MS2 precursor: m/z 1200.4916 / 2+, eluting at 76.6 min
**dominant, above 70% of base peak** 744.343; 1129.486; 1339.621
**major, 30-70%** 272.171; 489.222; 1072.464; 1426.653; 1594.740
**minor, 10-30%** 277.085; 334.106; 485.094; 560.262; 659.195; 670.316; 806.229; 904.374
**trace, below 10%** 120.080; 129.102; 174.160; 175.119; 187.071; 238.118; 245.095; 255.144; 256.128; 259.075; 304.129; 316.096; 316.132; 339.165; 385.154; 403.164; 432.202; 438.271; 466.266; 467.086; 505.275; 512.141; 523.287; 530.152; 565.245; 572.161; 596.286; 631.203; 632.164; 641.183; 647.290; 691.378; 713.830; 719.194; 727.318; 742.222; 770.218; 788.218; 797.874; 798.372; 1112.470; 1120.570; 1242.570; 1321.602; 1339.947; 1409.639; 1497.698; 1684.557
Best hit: SSFC(triox)GEM(ox)PASPLGPAC(cam)PSAGC(cam)PR (90%)
Mods: trioxidation on C4, oxidation on M7, carbamidomethylation on C16 and carbamidomethylation on C21
Elemental formula: C96H150N28O36S4
Theoretical neutral mass: 2398.9650 Da
Source protein: Solute carrier family 15 member 3 (SLC15A3, Q8IY34)
Protein positions: 128-150
Organism: Homo sapiens
Neutral mass: 2398.969 Da
Stretches of unproven order: S1-G5, P14-A15
Annotated peaks: 120.080 = immonium F | 175.119 = y1+ | 187.071 = int GE | 238.118 = int PAS-H2O | 245.095 = int M(ox)P | 255.144 = y2-NH3+ | 256.128 = int PAS | 259.075 = int EM(ox)-H2O | 272.171 = y2+ | 277.085 = int EM(ox) | 304.129 = b3-H2O+ | 316.096 = int GEM(ox)-H2O | 316.132 = int M(ox)PA | 334.106 = int GEM(ox) | 403.164 = int M(ox)PAS | 432.202 = y3+ | 466.266 = int PASPL | 489.222 = y4+ | 512.141 = b5-H2O+ | 523.287 = int PASPLG | 530.152 = b5+ | 560.262 = y5+ | 565.245 = y11++ | 596.286 = int PLGPAC(cam) | 631.203 = a6+ | 641.183 = b6-H2O+ | 647.290 = y6+ | 659.195 = b6+ | 670.316 = y13++ | 713.830 = y14++ | 727.318 = y7-NH3+ | 744.343 = y7+ | 788.218 = b7-H2O+ | 797.874 = y16++ | 798.372 = y16++ isotope | 806.229 = b7+ | 904.374 = y8+ | 1072.464 = y10+ | 1129.486 = y11+ | 1242.570 = y12+ | 1321.602 = y13-H2O+ | 1339.621 = y13+ | 1409.639 = y14-NH3+ | 1426.653 = y14+ | 1497.698 = y15+ | 1594.740 = y16+

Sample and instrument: Sampled organism(s): Homo sapiens. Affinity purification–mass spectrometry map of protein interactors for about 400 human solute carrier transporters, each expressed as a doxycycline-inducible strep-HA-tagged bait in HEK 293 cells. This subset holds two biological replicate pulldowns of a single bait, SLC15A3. Sample details: strain: HEK 293 Jump In T-REx; material: cells; genotype: overexpression of strep-HA-tagged SLC15A3; treatment: doxycycline induction; dose: 1 µg/mL doxycycline; time: 24 h induction; medium: high-glucose DMEM with 10% FBS; extract: StrepTactin affinity purification. Enzymatic digestion was performed using trypsin. Instrument: Q Exactive, HCD.